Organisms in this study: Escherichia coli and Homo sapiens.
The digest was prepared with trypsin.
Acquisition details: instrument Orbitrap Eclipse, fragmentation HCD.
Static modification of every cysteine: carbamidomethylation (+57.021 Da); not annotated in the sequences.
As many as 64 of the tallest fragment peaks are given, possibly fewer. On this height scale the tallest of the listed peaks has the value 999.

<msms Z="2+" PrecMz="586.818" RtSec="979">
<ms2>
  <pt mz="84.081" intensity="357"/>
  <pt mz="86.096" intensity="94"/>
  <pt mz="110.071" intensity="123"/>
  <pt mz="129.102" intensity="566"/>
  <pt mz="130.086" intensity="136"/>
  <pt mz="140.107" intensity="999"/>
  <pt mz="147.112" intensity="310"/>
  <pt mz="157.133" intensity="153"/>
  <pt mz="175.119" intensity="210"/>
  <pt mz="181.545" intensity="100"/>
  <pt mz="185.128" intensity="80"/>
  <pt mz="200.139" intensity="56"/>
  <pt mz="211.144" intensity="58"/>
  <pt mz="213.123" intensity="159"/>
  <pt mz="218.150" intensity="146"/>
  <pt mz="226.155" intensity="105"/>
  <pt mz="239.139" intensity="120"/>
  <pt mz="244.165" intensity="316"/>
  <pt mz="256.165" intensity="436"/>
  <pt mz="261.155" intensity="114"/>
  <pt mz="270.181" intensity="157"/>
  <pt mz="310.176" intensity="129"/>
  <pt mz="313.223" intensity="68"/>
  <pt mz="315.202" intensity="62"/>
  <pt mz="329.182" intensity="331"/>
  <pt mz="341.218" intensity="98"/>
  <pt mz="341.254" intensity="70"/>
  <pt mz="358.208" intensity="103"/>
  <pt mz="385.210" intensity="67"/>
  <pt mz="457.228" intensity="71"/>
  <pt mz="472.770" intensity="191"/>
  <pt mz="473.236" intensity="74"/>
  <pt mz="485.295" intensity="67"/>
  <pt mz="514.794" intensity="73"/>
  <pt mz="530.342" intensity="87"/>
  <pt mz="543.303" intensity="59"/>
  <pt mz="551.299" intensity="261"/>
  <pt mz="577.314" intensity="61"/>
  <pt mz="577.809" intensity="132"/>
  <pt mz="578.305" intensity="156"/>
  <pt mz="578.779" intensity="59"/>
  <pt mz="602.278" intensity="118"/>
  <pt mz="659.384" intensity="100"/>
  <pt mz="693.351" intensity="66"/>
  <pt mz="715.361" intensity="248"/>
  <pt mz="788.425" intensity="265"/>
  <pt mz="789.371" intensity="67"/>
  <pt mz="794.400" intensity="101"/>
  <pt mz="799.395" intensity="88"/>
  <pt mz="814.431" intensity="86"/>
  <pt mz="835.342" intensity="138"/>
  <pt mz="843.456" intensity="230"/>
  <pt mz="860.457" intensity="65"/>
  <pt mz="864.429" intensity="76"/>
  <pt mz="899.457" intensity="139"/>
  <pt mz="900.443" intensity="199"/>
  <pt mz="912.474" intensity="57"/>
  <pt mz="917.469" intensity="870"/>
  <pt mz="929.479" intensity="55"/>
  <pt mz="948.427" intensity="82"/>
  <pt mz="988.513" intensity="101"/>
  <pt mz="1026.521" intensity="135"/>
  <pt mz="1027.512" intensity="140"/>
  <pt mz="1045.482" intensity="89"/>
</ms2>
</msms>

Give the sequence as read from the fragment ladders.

Precursor: m/z 586.818; charge: 2+; neutral mass: 1171.621 Da.

Start at 19.018 (water plus a proton) and follow the y series from the C-terminus:
y1 147.112: +128.094 = K
y2 261.155: +114.043 = N
y4 530.342: +269.187 = a gap consistent with L/I + R
y5 659.384: +129.042 = E
y6 788.425: +129.041 = E
y7 917.469: +129.044 = E
Remaining mass between the last y ion and MH+: 255.16 = a gap consistent with R + V

b fragments, read from the N-terminus, starting with one proton (1.007):
b2 256.165: +255.158 = a gap consistent with R + V
b3 385.210: +129.045 = E
b? 799.395: +414.185 = a gap of unknown composition
b? 912.474: +113.079 = L/I
b? 1026.521: +114.047 = N
Last b -> MH+ - H2O (whole peptide): 128.10 = K

Between the cleavages of b 799.395 and y 530.342, by the precursor mass: 156.10 = R

From these steps alone: (255.158 Da)EEERLNK. L stands for leucine or isoleucine, which have the same mass.

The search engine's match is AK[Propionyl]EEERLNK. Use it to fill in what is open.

AK[Propionyl] accounts for the 255.158 gap (calc. 255.158).
Peptide mass: 1171.620 Da (calculated).

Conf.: fairly high
Labelled peaks:
84.08,imm K-NH3
86.10,imm L/I
129.10,y1-H2O
130.09,y1-NH3
147.11,y1
239.14,b2-NH3
256.17,b2
261.16,y2
385.21,b3
530.34,y4
551.30,y8^2
577.81,prec-H2O^2
578.31,prec-NH3^2
659.38,y5
788.43,y6
799.40,b6
899.46,y7-H2O
900.44,y7-NH3
912.47,b7
917.47,y7
1026.52,b8